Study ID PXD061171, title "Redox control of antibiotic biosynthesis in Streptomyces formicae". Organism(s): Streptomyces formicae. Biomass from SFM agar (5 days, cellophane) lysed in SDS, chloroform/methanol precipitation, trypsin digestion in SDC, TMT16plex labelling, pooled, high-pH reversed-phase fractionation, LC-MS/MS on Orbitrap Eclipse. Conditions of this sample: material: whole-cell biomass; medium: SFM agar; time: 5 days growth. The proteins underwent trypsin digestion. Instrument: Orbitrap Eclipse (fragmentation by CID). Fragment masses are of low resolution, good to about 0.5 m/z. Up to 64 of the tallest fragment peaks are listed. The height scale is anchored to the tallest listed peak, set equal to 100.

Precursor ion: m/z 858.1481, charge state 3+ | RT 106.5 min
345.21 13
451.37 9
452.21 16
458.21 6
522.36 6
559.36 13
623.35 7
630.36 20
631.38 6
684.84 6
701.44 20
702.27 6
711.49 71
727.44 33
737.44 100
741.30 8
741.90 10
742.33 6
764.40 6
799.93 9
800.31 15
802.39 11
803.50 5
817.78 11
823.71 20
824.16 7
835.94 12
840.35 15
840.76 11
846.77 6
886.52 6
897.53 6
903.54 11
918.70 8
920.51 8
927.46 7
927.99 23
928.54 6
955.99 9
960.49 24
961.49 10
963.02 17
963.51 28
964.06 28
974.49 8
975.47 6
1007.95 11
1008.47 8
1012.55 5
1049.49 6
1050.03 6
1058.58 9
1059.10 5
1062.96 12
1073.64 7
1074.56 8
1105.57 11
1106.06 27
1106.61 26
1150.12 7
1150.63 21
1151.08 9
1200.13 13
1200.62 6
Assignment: [TMTpro]-TGGPM[Oxidation]PVPLESLVATTAATLAVR
Confidence: probable
Mods: a TMTpro tag on the N-terminus and oxidation on M5 | Elemental formula: C107[13C]7H195N27[15N]2O35S | Calculated mass: 2571.4267 Da | Backbone bonds with an ion: 13 of 22 | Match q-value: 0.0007 | From protein: Myo-inositol 2-dehydrogenase (KY5_0161c, A0A291Q0G0) | Precursor neutral mass: 2571.422 Da | Order taken from the database: T1-M5, P6-V7, P8-L12
Marked peaks:
345.21,y3
458.21,y4
559.36,y5
630.36,y6
701.44,y7
802.39,y8
903.54,y9
974.49,y10
1073.64,y11
764.40,b5
960.49,b7
799.93,b13 2+
835.94,b14 2+
1150.63,b21 2+
1200.13,b22 2+
684.84,b11-H2O 2+
927.46,b16-H2O 2+
963.02,b17-H2O 2+
1105.57,b20-H2O 2+
631.38,y6 isotope
702.27,y7 isotope
803.50,y8 isotope
961.49,b7 isotope